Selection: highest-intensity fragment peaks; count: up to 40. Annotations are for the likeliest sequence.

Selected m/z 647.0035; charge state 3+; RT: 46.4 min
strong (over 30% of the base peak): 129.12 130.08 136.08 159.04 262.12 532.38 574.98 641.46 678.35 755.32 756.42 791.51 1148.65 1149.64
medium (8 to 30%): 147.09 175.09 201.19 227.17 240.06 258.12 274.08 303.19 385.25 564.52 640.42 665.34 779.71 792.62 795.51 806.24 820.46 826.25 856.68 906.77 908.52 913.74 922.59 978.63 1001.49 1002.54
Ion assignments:
147.09  y1
665.34  y6
922.59  y8
1148.65  y10
574.98  y10^2
532.38  y13^3
258.12  b2
678.35  b5
791.51  b6
129.12  y1-H2O
240.06  b2-H2O
159.04  imm W
792.62  b6 13C
1149.64  y10 13C
Leading candidate: KESWFLPEEKANVFSK (confidence 0.90)
Elemental formula: C91H135N21O26 | Precursor error: -0.0 ppm | Protein: G-protein coupled receptor-associated sorting protein 1 (Gprasp1, Q5U4C1) | Observed mass: 1937.989 Da | Stretches of unproven order: K1-E2, W4-F5, P7-E8, E9-K10, A11-S15

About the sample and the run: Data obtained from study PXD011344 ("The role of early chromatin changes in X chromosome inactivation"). Sampled organism(s): Mus musculus. Experimental condition: strain: TX1072 female embryonic stem cell line or derived clone; material: embryonic stem cell nuclear extract; extract: anti-FLAG immunoprecipitation, on-bead digest. The protease used was trypsin. Mass spectrometer: Orbitrap Fusion. Fragmentation method: HCD. Low-resolution MS/MS; allow 0.5 m/z on fragment masses.